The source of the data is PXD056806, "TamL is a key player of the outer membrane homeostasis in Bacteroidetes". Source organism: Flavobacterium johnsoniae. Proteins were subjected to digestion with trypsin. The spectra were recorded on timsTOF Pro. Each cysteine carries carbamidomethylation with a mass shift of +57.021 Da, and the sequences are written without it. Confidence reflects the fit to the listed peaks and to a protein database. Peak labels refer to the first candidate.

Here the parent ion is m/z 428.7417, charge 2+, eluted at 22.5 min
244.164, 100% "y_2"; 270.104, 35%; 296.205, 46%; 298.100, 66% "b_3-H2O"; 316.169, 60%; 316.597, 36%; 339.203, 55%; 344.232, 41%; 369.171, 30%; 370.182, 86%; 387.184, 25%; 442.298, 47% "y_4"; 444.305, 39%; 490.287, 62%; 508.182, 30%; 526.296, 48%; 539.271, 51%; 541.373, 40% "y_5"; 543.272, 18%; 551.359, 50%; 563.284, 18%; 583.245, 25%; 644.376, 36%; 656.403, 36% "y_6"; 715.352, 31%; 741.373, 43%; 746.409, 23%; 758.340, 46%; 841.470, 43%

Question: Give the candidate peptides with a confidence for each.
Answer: EADVVVPK, almost certain, 99%

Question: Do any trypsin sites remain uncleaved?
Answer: Missed cleavages: none.

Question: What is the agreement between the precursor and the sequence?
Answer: The expected m/z is 428.7424, making the error -1.6 ppm.